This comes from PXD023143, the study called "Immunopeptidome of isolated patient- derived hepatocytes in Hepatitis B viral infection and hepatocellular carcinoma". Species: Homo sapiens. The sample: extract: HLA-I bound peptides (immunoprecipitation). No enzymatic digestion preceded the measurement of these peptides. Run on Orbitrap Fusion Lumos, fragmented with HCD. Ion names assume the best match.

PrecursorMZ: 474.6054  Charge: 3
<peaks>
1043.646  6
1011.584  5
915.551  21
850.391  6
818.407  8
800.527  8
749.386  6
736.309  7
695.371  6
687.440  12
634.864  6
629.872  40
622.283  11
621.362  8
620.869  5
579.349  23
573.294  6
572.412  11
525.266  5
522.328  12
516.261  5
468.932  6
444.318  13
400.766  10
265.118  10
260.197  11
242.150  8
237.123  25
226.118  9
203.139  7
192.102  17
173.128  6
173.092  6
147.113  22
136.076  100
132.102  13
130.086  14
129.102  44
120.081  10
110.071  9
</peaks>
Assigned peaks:
147.113 → y(1)
260.197 → y(2)
444.318 → y(4)
572.412 → y(5)
687.440 → y(6)
800.527 → y(7)
400.766 → y(7)^2
915.551 → y(8)
1043.646 → y(9)
522.328 → y(9)^2
579.349 → y(10)^2
629.872 → y(11)^2
265.118 → b(2)
622.283 → b(5)
850.391 → b(7)
525.266 → b(9)^2
129.102 → y(1)-18
130.086 → y(1)-17
620.869 → y(11)-18^2
621.362 → y(11)-17^2
516.261 → b(9)-18^2
573.294 → b(10)-17^2
237.123 → a(2)
468.932 → prec-17^3
136.076 → Y immonium
Peptide candidates:
1) YTNKDLDKALLK (prob. 0.99)
Mods: none
Chemical formula: C64H108N16O20
Calculated monoisotopic mass: 1420.7926 Da
Bonds covered: 11 of 11
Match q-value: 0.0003
Source protein: Hydroxymethylglutaryl-CoA synthase, mitochondrial (HMGCS2, P54868)
Location: 347-358
Neutral mass: 1420.794 Da
Residues the ladder does not order: none